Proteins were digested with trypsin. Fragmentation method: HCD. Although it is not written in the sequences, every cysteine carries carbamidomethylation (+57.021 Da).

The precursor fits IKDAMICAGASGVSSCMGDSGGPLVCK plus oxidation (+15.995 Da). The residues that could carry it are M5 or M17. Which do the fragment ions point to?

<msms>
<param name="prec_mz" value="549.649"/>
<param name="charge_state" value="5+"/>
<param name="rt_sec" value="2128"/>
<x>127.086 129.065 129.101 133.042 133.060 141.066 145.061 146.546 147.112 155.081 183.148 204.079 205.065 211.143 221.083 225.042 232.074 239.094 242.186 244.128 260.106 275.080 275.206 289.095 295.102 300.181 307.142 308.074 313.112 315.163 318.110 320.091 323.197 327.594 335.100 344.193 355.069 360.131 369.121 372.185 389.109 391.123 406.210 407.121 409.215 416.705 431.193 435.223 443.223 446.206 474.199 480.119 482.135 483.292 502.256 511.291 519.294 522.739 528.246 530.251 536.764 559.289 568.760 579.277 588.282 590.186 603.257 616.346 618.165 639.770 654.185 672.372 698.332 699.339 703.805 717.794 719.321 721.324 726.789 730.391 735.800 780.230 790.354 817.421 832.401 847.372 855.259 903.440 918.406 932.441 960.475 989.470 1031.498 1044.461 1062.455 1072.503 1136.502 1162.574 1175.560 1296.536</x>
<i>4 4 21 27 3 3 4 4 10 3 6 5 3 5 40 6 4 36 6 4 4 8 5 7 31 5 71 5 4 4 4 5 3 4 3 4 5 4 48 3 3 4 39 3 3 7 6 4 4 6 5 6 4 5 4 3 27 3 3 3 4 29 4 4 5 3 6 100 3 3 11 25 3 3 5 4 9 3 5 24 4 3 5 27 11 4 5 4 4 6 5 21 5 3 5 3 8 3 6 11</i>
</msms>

The site is M17, that is, IKDAMICAGASGVSSCM(ox)GDSGGPLVCK. Fits M17, not M5: b5 at 559.289, b6 at 672.372 and y12 at 1296.536.

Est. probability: 0.99
Labelled peaks: 127.09 [internal-GP-CO]; 129.07 [internal-AG]; 129.10 [y1-H2O]; 133.04 [imm. C(cam)]; 145.06 [internal-SG]; 147.11 [y1]; 155.08 [internal-GP]; 183.15 [internal-PL-CO]; 204.08 [internal-CA-CO]; 205.07 [internal-M(ox)G]; 211.14 [internal-PL]; 232.07 [internal-CA]; 242.19 [b2]; 244.13 [internal-KD]; 260.11 [internal-VC]; 289.10 [internal-CAG]; 307.14 [y2]; 308.07 [internal-CM(ox)]; 315.16 [internal-KDA]; 318.11 [internal-DAM]; 320.09 [internal-M(ox)GD]; 335.10 [internal-SSC]; 360.13 [internal-CAGA]; 406.21 [y3]; 407.12 [internal-M(ox)GDS]; 409.22 [y8^2+]; 416.71 [b7^2+]; 431.19 [internal-DAMI]; 443.22 [b8-H2O^2+]; 446.21 [internal-KDAM]; 480.12 [internal-CM(ox)GD]; 482.14 [internal-SSCM(ox)]; 519.29 [y4]; 559.29 [b5]; 568.76 [y11^2+]; 579.28 [b12-H2O^2+]; 588.28 [b12^2+]; 616.35 [y5]; 639.77 [y12-H2O^2+]; 672.37 [b6]; 703.81 [y14-CH4SO^2+]; 726.79 [y14-H2O^2+]; 730.39 [y7]; 735.80 [y14^2+]; 817.42 [y8]; 832.40 [b7]; 903.44 [b8]; 932.44 [y9]; 989.47 [y10]; 1031.50 [b10]; 1072.50 [y11-CH4SO]; 1136.50 [y11]; 1175.56 [b12]; 1296.54 [y12]